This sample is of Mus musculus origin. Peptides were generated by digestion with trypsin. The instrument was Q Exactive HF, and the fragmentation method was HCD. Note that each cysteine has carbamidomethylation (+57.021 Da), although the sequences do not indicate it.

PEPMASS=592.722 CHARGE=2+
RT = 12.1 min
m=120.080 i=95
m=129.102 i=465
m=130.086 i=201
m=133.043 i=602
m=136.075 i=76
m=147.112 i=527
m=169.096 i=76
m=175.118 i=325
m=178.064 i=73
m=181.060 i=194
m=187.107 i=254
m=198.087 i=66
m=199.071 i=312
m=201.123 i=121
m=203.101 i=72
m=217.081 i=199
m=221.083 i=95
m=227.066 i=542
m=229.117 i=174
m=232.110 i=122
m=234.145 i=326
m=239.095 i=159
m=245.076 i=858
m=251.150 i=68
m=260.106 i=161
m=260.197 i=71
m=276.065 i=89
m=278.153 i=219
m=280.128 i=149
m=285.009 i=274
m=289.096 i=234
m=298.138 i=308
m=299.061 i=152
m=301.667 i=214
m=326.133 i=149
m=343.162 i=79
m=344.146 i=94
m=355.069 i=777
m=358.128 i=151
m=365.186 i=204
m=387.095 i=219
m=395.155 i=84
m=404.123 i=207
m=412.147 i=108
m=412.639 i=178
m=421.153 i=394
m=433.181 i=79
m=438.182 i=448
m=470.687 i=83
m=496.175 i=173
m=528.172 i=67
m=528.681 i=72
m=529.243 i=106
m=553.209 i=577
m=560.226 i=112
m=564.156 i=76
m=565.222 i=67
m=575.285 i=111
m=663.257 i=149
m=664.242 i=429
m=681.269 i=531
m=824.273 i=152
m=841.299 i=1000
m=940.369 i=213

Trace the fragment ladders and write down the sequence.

Precursor at m/z 592.722 and 2+, hence neutral mass 1183.429 Da.

Beginning at water plus a proton (19.018), read the y ions from the C-terminus:
y1 147.112: +128.094 = K
y2 278.153: +131.041 = M
y3 438.182: +160.029 = C(+57.02)
y4 553.209: +115.027 = D
y5 681.269: +128.060 = Q
y6 841.299: +160.030 = C(+57.02)
y7 940.369: +99.070 = V
Final y -> MH+: 244.07 = possibly D + E

Start at 1.007 (a proton) and follow the b series from the N-terminus:
b2 245.076: +244.069 = possibly D + E, or M(+15.99) + P
b3 344.146: +99.070 = V

So far the sequence reads <244.069>VCQDCMK, with masses in place of the unread parts.

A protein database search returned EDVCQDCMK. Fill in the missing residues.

ED weighs 244.070, for the gap of 244.069.
The whole peptide comes to 1183.431 Da, against 1183.429 measured.

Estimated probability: 99%
Assignments: 129.102 is y1-H2O, 130.086 is y1-NH3, 133.043 is C(cam) immonium, 147.112 is y1, 217.081 is a2, 227.066 is b2-H2O, 232.110 is int. VC-CO, 245.076 is b2, 260.106 is int. VC, 276.065 is int. DC, 278.153 is y2, 289.096 is int. CQ, 326.133 is b3-H2O, 344.146 is b3, 404.123 is int. CQD, 412.147 is y6-H2O²⁺, 412.639 is y6-NH3²⁺, 421.153 is y6²⁺, 438.182 is y3, 470.687 is y7²⁺, 553.209 is y4, 564.156 is int. CQDC, 663.257 is y5-H2O, 664.242 is y5-NH3, 681.269 is y5, 824.273 is y6-NH3, 841.299 is y6, 940.369 is y7